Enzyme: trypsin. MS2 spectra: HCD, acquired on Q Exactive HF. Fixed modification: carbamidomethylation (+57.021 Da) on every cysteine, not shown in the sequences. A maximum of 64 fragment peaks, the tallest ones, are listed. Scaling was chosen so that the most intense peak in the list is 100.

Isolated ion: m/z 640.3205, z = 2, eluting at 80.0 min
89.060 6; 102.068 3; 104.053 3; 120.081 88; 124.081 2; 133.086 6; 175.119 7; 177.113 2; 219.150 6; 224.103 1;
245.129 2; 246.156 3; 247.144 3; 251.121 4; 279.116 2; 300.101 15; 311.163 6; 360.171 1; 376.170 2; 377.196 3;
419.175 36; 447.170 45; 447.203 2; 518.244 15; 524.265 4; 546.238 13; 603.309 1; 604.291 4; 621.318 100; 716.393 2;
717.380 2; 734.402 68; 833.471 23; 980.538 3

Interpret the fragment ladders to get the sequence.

Given a precursor m/z of 640.3205 and a charge of 2+, the neutral mass equals 1278.626 Da.

y series (read from the C-terminus; start 19.018, water plus a proton):
y1 175.119: +156.101 = R
y2 246.156: +71.037 = A
y3 377.196: +131.040 = M
y4 524.265: +147.069 = F
y5 621.318: +97.053 = P
y6 734.402: +113.084 = L/I
y7 833.471: +99.069 = V
y8 980.538: +147.067 = F
Taking the last y ion from MH+ leaves 299.10 = residues left unassigned

In the b series, reading runs from the N-terminus and begins at a proton (1.007):
b(n) 300.101: +299.094 = residues left unassigned
b(n) 447.170: +147.069 = F
b(n) 546.238: +99.068 = V

Sequence with mass gaps: <299.094>FVLPFMAR. L is written for L/I.

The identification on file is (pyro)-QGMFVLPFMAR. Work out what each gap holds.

299.094: (pyro)-QGM, 299.094 by calculation
Calculated mass 1278.625 Da; observed 1278.626 Da.

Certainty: 99%
What each peak is: 104.05: imm M | 120.08: imm F | 175.12: y_1 | 219.15: int. FV-CO | 245.13: int. PF | 246.16: y_2 | 247.14: int. FV | 251.12: int. MF-CO | 279.12: int. MF | 300.10: b_3 | 311.16: y_5 2+ | 360.17: y_3-NH3 | 376.17: int. PFM | 377.20: y_3 | 419.18: a_4 | 447.17: b_4 | 447.20: int. PFMA | 518.24: a_5 | 524.27: y_4 | 546.24: b_5 | 604.29: y_5-NH3 | 621.32: y_5 | 717.38: y_6-NH3 | 734.40: y_6 | 833.47: y_7 | 980.54: y_8